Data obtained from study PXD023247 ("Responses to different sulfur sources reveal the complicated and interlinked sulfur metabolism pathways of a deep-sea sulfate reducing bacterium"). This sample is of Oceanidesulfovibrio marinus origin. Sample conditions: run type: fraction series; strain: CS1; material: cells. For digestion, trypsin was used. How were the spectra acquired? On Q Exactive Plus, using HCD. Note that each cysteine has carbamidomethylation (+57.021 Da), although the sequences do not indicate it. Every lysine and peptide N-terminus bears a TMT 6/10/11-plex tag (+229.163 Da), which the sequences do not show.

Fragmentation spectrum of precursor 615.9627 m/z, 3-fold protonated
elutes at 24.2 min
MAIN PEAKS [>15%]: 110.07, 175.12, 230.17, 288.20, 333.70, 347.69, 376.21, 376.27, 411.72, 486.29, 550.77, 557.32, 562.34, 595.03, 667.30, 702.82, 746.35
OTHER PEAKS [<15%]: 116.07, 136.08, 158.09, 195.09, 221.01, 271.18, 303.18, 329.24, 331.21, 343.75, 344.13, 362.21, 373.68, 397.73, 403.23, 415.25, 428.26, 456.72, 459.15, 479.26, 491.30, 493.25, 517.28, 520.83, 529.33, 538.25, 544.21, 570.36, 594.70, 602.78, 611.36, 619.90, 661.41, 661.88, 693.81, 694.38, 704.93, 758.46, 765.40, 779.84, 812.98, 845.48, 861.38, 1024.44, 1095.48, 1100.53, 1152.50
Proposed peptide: GQAAHGAYDPMDDLR
P(correct): 0.99
Modified residues: only the fixed ones
Calculated mass: 1844.8678 Da
Precursor error: -0.8 ppm
Explained intensity: 62%
Protein match: DNA primase (dnaG, A0A6P1ZJV9)
Residues: 551-565
Order not fixed by the main ion series: G1-Q2, P10-D12
Ions assigned: 110.07 imm(H) | 136.08 imm(Y) | 158.09 y1-NH3 | 175.12 y1 | 195.09 internal HG | 230.17 intact tag | 271.18 y2-NH3 | 288.20 y2 | 344.13 internal DPM | 347.69 b5^2 | 373.68 y6^2 | 376.21 b6^2 | 403.23 y3 | 411.72 b7^2 | 415.25 b2 | 459.15 internal DPMD | 486.29 b3 | 493.25 b8^2 | 529.33 a4 | 550.77 b9^2 | 557.32 b4 | 694.38 b5 | 746.35 y6 | 779.84 b13^2 | 861.38 y7 | 1024.44 y8 | 1095.48 y9 | 1100.53 b9 | 1152.50 y10